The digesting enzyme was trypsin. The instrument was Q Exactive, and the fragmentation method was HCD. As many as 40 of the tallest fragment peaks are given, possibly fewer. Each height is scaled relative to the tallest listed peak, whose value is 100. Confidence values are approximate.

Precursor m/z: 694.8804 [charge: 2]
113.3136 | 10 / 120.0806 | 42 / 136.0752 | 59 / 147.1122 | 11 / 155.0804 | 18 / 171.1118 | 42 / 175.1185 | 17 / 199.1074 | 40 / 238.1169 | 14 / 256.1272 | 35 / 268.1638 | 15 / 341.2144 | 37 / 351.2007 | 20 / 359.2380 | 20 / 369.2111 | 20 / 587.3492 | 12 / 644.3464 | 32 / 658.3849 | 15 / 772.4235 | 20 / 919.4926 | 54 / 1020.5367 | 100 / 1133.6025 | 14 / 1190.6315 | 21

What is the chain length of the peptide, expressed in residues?
Length: 13 residues.

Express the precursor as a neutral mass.
The expression (m/z − 1.00728) × 2 evaluates to 1387.746 Da.

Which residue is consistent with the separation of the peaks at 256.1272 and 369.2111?
gap=113.0839; residue=leucine or isoleucine (L/I); residue mass=113.0841

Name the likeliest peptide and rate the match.
TPGLTFNAIDLAR (prob. 99%)

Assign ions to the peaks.
y1 at 175.1185; y3 at 359.2380; y5 at 587.3492; y6 at 658.3849; y7 at 772.4235; y8 at 919.4926; y9 at 1020.5367; y10 at 1133.6025; y11 at 1190.6315; y12^2+ at 644.3464; b2 at 199.1074; b3 at 256.1272; b4 at 369.2111; b3-H2O at 238.1169; b4-H2O at 351.2007; a2 at 171.1118; a4 at 341.2144; internal PG at 155.0804; internal PGL at 268.1638; imm F at 120.0806

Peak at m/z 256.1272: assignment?
The peak at m/z 256.1272 is assigned to b3, which represents the first 3 residues (TPG), charge 1+.